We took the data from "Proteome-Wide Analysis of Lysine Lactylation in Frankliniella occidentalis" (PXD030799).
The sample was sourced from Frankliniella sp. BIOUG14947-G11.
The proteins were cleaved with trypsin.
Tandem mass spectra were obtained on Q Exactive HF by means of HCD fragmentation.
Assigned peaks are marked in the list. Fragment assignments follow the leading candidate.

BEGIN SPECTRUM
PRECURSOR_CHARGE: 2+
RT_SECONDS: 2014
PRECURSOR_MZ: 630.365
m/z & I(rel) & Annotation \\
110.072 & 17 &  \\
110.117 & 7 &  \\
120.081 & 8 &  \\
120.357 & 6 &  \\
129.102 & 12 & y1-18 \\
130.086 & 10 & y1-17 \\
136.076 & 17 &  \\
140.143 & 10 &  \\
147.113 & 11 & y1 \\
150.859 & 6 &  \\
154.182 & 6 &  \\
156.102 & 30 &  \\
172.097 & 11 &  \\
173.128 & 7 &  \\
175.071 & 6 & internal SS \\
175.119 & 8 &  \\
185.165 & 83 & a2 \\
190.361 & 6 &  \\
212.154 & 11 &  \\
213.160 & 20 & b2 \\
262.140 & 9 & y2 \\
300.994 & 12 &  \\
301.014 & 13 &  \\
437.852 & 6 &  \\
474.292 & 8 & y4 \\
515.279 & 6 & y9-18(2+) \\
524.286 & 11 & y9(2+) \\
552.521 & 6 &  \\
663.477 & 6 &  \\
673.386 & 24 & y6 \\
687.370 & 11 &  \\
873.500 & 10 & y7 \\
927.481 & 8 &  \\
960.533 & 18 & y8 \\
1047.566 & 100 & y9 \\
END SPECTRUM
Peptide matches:
- VISSK(lac)AQIVDK | fairly confident
Mods: lactylation on K5; Calculated monoisotopic mass: 1258.7133 Da; Explained intensity: 61%; Bond coverage: 7 of 10; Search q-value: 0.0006; Observed mass: 1258.715 Da; Order taken from the database: V1-I2, A6-Q7, I8-V9